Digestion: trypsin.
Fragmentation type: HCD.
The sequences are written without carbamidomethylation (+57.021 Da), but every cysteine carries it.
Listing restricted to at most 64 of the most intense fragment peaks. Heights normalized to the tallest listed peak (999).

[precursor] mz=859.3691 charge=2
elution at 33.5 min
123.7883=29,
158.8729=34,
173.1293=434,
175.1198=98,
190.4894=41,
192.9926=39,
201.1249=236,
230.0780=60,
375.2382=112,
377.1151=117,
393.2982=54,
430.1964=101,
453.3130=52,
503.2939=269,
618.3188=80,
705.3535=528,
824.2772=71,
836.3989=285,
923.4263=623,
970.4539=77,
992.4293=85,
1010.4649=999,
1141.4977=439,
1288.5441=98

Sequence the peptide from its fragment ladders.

Precursor neutral mass is 1716.724 Da (m/z 859.3691, charge state 2+).

y ions read from the C-terminal end; the starting point is water plus a proton (19.018):
y1 175.1198: +156.1020 = R
y3 375.2382: +200.1184 = a gap, perhaps L/I + S, or T + V
y4 503.2939: +128.0557 = Q
y5 618.3188: +115.0249 = D
y6 705.3535: +87.0347 = S
y7 836.3989: +131.0454 = M
y8 923.4263: +87.0274 = S
y9 1010.4649: +87.0386 = S
y10 1141.4977: +131.0328 = M
y11 1288.5441: +147.0464 = M(+15.99)
MH+ exceeds the last y ion by 429.19, corresponding to an unresolved gap

b-ion ladder, read starting at the N-terminus, from a single proton (1.007):
b2 201.1249: +200.1176 = a gap, perhaps L/I + S, or T + V
b4 430.1964: +229.0715 = a gap, perhaps D + N

That gives [gap 200.1176][gap 229.0715]M[Oxidation]MSSMSDQ[gap 200.1184]R; these steps do not settle the rest.

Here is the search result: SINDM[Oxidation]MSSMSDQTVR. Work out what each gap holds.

- SI: calculated 200.116, observed 200.1176
- ND: calculated 229.070, observed 229.0715
- TV: calculated 200.116, observed 200.1184
Calculated mass 1716.712 Da; observed 1716.724 Da.

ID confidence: very strong, 98%
Matched peaks: a2 173.1293, y1 175.1198, b2 201.1249, int. ND 230.0780, y3 375.2382, int. NDM[Oxidation] 377.1151, b4 430.1964, y4 503.2939, y5 618.3188, y6 705.3535, y7 836.3989, y8 923.4263, y9 1010.4649, y10 1141.4977, y11 1288.5441